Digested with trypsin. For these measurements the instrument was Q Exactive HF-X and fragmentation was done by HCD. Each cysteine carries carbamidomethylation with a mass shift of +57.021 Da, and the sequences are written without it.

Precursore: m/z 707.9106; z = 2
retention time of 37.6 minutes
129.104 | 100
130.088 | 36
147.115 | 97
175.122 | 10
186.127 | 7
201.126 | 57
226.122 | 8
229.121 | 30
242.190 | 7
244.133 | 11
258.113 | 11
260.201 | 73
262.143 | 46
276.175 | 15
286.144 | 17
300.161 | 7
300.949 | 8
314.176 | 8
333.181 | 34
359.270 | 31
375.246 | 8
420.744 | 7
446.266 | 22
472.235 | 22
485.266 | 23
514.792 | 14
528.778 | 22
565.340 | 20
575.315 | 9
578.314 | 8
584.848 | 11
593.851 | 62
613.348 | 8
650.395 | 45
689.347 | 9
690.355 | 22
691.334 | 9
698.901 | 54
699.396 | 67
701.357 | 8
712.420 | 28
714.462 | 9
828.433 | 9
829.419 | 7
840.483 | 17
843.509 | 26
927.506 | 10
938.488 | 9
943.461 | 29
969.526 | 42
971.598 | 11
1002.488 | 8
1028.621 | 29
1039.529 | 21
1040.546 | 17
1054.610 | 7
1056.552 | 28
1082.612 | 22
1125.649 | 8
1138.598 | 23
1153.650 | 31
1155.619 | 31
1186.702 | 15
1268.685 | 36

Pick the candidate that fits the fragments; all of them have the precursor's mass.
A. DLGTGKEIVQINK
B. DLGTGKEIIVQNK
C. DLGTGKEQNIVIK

C, DLGTGKEQNIVIK. b and y ions matched to peaks: 13 for A, 14 for B and 21 for C.

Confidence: 99%
Ions assigned: 129.104 is y1-H2O | 130.088 is y1-NH3 | 147.115 is y1 | 186.127 is int(GK) | 201.126 is a2 | 229.121 is b2 | 242.190 is y2-H2O | 258.113 is int(EQ) | 260.201 is y2 | 286.144 is b3 | 359.270 is y3 | 472.235 is b9++ | 528.778 is b10++ | 565.340 is y10++ | 578.314 is b11++ | 584.848 is y11-H2O++ | 593.851 is y11++ | 650.395 is y12++ | 698.901 is precursor-H2O++ | 699.396 is precursor-NH3++ | 701.357 is b7 | 714.462 is y6 | 829.419 is b8 | 843.509 is y7 | 943.461 is b9 | 971.598 is y8 | 1028.621 is y9 | 1039.529 is b10-NH3 | 1056.552 is b10 | 1138.598 is b11-NH3 | 1155.619 is b11 | 1186.702 is y11
Likely co-fragmented peptide: RAGINTVQELADK (2+), giving 262.143 is y2 | 333.181 is y3 | 446.266 is y4 | 575.315 is y5 | 613.348 is b6 | 712.420 is b7 | 840.483 is b8 | 969.526 is b9 | 1082.612 is b10 | 1153.650 is b11 | 1268.685 is b12